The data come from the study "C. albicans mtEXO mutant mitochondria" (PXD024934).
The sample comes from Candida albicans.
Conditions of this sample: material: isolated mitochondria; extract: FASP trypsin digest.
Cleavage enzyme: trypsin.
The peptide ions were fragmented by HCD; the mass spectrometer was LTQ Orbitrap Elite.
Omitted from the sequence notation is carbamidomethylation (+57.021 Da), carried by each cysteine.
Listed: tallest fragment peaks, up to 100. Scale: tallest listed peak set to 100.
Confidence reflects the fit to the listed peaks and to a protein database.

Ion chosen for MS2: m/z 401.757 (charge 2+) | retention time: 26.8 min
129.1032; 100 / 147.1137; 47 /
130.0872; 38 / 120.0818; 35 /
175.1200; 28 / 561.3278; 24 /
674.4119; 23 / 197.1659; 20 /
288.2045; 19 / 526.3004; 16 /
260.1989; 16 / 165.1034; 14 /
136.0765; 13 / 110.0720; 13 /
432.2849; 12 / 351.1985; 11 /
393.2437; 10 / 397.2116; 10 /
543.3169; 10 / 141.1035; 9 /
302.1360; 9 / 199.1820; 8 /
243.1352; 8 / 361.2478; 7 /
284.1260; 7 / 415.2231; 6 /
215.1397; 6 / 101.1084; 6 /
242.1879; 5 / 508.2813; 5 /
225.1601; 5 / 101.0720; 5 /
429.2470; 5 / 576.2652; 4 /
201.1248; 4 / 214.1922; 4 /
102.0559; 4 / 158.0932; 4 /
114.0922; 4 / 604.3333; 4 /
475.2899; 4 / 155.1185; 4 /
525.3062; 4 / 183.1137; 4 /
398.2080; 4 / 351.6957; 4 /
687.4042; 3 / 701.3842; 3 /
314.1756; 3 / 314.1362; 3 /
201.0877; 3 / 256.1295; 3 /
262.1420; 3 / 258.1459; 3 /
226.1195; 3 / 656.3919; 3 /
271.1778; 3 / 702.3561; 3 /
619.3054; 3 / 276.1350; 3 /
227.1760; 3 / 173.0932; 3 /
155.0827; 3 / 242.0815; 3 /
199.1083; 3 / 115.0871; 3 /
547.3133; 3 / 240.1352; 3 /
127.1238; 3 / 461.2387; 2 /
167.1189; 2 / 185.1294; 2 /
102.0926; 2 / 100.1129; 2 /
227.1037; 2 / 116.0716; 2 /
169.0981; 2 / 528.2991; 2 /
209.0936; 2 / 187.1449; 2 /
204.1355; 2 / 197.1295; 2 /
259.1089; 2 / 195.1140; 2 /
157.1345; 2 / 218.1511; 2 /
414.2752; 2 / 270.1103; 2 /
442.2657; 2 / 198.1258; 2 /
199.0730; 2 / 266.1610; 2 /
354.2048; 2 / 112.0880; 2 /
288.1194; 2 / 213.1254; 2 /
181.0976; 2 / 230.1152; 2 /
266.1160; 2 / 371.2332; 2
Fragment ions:
- 147.1137: y1 +K
- 260.1989: y2 +L
- 361.2478: y3 +T
- 432.2849: y4 +A
- 561.3278: y5 +E
- 674.4119: y6 +I
- 242.1879: b2 +KI
- 371.2332: b3 +E
- 442.2657: b4 +A
- 543.3169: b5 +T
- 129.1032: y1-18
- 130.0872: y1-17
- 414.2752: y4-18
- 225.1601: b2-17
- 354.2048: b3-17
- 213.1254: b4-17(2+)
- 525.3062: b5-18
- 101.1084: a1
- 214.1922: a2
- 393.2437: precursor-17(2+)
- 284.1260: int. EAT-18
- 302.1360: int. EAT
- 314.1756: int. IEA
- 415.2231: int. IEAT
- 102.0559: imm. E
Peptide call: KIEATLK (very strong, 99%)
Molecular formula: C36H67N9O11; Intensity explained: 48%; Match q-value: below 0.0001; Observed mass: 801.499 Da